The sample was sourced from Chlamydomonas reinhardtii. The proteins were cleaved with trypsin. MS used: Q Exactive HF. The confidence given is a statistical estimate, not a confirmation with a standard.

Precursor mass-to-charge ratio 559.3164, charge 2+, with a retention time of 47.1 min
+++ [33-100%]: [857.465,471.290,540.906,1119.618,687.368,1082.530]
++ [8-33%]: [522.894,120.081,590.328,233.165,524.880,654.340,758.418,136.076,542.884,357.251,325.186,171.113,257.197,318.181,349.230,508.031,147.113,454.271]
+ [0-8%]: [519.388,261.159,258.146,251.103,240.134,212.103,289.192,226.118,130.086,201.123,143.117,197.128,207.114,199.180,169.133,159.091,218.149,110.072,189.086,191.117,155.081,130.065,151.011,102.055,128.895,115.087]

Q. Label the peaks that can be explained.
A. 147.113 [y(1)]; 471.290 [y(4)]; 687.368 [y(6)]; 857.465 [y(8)]; 261.159 [b(2)]; 318.181 [b(3)]; 130.086 [y(1)-NH3]; 454.271 [y(4)-NH3]; 233.165 [a(2)]; 143.117 [internal LG-CO]; 171.113 [internal LG]; 201.123 [internal LS]; 212.103 [internal PN]; 240.134 [internal GLS-H2O]; 258.146 [internal GLS]; 325.186 [internal PNI]; 102.055 [imm. E]; 120.081 [imm. F]

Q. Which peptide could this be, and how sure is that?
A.
- FLGLSEPNIK, near certain